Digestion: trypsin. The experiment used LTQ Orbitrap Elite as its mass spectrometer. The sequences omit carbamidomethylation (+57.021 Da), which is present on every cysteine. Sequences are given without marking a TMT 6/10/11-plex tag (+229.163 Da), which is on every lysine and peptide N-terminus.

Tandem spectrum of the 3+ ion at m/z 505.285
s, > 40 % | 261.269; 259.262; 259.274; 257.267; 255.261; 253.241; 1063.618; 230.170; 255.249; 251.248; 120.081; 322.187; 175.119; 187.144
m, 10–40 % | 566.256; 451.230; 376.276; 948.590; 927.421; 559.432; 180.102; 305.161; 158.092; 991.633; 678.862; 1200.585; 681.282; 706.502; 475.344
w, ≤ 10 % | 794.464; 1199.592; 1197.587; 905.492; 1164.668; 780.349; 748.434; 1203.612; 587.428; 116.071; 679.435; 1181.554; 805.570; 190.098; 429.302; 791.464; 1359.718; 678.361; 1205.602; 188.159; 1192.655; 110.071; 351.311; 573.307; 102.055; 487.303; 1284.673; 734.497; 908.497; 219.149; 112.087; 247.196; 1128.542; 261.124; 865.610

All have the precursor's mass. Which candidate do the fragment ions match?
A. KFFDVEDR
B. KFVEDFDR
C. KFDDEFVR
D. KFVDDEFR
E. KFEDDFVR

Chosen: D (KFVDDEFR).

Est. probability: 99%
Peak assignments: b5 = 1063.618, cleaved tag = 230.170, F immonium = 120.081, y2 = 322.187, y1 = 175.119, y4 = 566.256, y3 = 451.230, b4 = 948.590, y7 = 927.421, a1 = 559.432, y2-NH3 = 305.161, y1-NH3 = 158.092, y5 = 681.282, a2 = 706.502, a6 = 1164.668, y6 = 780.349, b1 = 587.428, a3 = 805.570, b6 = 1192.655, E immonium = 102.055, b2 = 734.497, R-NH3 immonium = 112.087